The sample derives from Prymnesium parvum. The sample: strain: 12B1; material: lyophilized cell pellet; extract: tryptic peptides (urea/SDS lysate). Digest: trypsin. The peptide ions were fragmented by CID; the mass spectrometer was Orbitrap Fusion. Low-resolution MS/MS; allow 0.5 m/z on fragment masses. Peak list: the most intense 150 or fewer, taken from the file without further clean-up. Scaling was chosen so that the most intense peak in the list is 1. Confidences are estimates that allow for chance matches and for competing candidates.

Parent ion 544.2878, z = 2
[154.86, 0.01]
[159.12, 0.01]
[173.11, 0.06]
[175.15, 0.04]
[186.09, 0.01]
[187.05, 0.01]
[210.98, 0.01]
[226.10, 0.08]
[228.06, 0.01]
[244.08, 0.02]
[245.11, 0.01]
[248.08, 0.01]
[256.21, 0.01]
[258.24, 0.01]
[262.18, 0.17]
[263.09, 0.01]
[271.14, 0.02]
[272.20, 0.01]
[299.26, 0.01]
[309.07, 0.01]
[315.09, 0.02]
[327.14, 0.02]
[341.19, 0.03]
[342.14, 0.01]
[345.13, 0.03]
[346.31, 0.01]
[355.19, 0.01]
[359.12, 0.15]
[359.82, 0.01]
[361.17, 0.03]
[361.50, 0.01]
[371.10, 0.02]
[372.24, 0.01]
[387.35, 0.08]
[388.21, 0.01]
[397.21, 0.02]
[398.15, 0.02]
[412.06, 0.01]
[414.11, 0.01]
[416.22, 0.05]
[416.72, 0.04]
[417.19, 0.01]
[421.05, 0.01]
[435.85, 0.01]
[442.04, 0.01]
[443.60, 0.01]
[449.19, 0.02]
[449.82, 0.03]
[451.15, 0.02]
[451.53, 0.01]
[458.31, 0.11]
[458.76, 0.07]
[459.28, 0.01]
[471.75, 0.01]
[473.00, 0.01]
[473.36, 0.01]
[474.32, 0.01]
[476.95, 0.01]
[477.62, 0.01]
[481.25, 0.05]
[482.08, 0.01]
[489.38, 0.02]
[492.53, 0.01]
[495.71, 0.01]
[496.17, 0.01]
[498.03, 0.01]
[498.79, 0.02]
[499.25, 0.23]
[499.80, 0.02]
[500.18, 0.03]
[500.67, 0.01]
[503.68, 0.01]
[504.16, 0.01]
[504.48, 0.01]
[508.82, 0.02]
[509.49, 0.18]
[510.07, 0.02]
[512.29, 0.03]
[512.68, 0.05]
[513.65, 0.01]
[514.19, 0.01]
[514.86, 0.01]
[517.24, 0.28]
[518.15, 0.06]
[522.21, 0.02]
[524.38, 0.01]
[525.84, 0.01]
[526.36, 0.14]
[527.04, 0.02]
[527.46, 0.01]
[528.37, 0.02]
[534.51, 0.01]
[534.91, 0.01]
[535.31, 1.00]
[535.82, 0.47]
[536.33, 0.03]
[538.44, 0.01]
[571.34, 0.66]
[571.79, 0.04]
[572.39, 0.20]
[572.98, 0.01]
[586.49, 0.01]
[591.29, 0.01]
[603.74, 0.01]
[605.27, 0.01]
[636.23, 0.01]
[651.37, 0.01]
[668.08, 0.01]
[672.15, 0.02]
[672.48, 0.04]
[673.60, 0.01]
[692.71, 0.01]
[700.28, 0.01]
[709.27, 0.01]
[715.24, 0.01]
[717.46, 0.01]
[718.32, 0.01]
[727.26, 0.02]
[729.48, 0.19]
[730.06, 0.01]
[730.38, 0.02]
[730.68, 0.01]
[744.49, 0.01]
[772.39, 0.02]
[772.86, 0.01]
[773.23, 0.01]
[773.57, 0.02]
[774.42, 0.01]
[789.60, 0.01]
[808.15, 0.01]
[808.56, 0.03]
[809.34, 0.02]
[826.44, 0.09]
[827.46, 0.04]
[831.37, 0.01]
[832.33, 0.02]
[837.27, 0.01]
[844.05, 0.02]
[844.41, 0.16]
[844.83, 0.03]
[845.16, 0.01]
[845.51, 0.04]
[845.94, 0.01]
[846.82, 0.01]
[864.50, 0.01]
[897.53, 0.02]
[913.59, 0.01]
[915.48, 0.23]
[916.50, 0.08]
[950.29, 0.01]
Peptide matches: {"ATADGTPLVSR": 0.99}
Mods: none | Molecular formula: C45H78N14O17 | Calculated monoisotopic mass: 1086.5669 Da | Error: -5.4 ppm | Matched intensity: 57% | Backbone bonds with an ion: 8 of 10 | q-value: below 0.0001 | Source protein: Alpha-glucosidase (AB1Y20_009130, A0AB34K0R0) | Taxon: Prymnesium parvum | Measured neutral mass: 1086.561 Da | Order taken from the database: A1-T2, P7-L8
Peak identities: b2 (173.11) | y1 (175.15) | b3-H2O (226.10) | y2 (262.18) | b4-H2O (341.19) | b4 (359.12) | y3 (361.17) | b5 (416.22) | y9^2+ (458.31) | b6-H2O (499.25) | b6 (517.24) | b6 isotope (518.15) | parent-H2O^2+ (535.31) | y5 (571.34) | y6 (672.48) | y6 isotope (673.60) | y7 (729.48) | b9-H2O (808.56) | b9 (826.44) | y8 (844.41) | y9 (915.48) | y9 isotope (916.50)